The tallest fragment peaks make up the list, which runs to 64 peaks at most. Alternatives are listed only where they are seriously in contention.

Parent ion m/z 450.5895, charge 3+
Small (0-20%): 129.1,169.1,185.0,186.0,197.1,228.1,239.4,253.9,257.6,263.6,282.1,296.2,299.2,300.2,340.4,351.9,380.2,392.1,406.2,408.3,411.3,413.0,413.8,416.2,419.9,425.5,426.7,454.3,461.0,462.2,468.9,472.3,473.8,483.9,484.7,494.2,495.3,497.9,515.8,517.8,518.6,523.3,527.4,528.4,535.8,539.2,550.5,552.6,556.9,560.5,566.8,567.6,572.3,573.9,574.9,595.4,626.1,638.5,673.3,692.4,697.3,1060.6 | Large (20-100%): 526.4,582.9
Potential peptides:
1) GQLGSPLGNPPGKK (very strong, 99%)
Mods: none
Molecular formula: C59H100N18O18
Theoretical neutral mass: 1348.7463 Da
Bond coverage: 5 of 13
Protein: Complement C1r subcomponent (C1R, P00736)
Taxon: Homo sapiens
Precursor neutral mass: 1348.747 Da
Specificity: one end was not made by the enzyme
Peak labels: 582.9 y(12)^2, 526.4 y(5) or y(11)^2, 186.0 b(2), 299.2 b(3), 454.3 y(9)^2, 497.9 y(10)^2, 169.1 b(2)-17, 697.3 y(7), 573.9 y(12)-18^2, 411.3 y(4)-18

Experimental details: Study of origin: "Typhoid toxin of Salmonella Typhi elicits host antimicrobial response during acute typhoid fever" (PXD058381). Biological source: Homo sapiens. Sample details: material: blood plasma, immunodepleted of 14 abundant proteins. Digestion of the proteins employed trypsin. Fragment spectra were generated by CID and measured on LTQ Orbitrap Elite. Fragment tolerance: 0.5 m/z.